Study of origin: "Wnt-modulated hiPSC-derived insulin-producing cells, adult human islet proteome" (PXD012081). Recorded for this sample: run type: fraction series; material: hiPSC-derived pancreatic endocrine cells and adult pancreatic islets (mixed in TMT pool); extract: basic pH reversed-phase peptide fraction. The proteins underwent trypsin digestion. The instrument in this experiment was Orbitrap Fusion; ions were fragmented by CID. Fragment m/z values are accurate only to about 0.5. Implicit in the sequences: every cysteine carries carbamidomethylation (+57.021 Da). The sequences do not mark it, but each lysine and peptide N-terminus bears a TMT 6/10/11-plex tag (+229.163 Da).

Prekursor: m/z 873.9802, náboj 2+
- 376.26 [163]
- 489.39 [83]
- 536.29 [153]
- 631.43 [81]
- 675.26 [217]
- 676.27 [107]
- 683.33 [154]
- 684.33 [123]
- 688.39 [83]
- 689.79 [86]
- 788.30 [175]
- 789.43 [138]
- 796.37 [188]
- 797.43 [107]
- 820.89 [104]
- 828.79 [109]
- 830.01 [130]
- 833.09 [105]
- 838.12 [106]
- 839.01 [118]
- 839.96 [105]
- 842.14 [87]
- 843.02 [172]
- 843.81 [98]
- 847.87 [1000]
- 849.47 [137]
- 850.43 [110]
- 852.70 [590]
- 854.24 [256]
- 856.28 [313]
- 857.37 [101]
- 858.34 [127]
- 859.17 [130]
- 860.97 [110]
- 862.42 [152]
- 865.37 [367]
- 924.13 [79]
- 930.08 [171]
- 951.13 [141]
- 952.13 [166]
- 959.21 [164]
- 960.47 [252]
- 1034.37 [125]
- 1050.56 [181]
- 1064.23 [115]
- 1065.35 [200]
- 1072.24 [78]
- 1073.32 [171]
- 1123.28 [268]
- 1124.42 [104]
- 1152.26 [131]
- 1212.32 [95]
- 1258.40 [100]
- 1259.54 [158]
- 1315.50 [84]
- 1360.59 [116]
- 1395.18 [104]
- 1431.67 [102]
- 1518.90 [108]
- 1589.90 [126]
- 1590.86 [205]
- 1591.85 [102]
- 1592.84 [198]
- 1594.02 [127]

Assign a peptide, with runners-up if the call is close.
{"SATGEIYLFCK": "99%"}

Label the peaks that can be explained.
* 376.26 = y(1)
* 489.39 = b(3)
* 536.29 = y(2)
* 675.26 = b(5)
* 676.27 = b(5) M+1
* 683.33 = y(3)
* 788.30 = b(6)
* 796.37 = y(4)
* 797.43 = y(4) M+1
* 865.37 = precursor-H2O 2+
* 959.21 = y(5)
* 1072.24 = y(6)
* 1258.40 = y(8)

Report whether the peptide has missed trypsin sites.
Zero missed sites.

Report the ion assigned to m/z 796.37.
m/z 796.37 is due to y(4), that is, the last 4 residues (LFCK), charge 1+.

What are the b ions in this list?
b3, b5 and b6.

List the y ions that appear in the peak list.
y1, y2, y3, y4, y5, y6 and y8.